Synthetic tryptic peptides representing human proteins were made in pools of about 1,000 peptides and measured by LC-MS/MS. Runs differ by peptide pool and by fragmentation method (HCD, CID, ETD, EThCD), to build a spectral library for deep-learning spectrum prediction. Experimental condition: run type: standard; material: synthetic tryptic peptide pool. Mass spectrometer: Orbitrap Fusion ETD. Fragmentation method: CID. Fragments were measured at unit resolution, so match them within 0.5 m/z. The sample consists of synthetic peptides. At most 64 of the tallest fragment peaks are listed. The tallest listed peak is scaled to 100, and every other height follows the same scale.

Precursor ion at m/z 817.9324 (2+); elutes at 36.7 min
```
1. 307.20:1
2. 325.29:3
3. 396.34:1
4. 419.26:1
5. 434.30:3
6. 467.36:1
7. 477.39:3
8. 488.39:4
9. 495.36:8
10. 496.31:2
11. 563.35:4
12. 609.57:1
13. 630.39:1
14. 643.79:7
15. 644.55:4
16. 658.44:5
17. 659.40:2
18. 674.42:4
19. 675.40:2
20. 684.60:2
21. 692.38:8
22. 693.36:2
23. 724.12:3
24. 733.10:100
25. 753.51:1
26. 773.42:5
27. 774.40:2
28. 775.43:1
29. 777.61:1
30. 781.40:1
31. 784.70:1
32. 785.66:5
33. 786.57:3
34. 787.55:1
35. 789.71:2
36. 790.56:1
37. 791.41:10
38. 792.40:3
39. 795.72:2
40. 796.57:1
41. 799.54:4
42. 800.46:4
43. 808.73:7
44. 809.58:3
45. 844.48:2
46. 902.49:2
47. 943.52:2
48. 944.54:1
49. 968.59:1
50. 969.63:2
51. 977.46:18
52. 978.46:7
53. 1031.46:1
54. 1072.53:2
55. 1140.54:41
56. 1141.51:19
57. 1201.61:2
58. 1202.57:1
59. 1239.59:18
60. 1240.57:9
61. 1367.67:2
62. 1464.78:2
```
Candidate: GLPKVYWVEESTAR
Est. probability: 99%
Mods: none
Molecular formula: C75H115N19O22
Calculated monoisotopic mass: 1633.8464 Da
Precursor error: +2.3 ppm
Share of listed intensity explained: 77%
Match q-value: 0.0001
Observed mass: 1633.850 Da
Residues whose order the peaks leave open: P3-K4, S11-R14
Peak labels: {"y(4)": 434.30, "b(5)-H2O": 477.39, "b(5)": 495.36, "b(5) isotope": 496.31, "y(5)": 563.35, "b(6)": 658.44, "b(6) isotope": 659.40, "y(6)-H2O": 674.42, "y(6)": 692.38, "y(6) isotope": 693.36, "y(12)++": 733.10, "y(7)-H2O": 773.42, "y(13)++": 789.71, "y(7)": 791.41, "y(7) isotope": 792.40, "b(7)": 844.48, "b(8)": 943.52, "b(8) isotope": 944.54, "y(8)": 977.46, "y(8) isotope": 978.46, "y(9)": 1140.54, "y(9) isotope": 1141.51, "b(10)": 1201.61, "b(10) isotope": 1202.57, "y(10)": 1239.59, "y(10) isotope": 1240.57}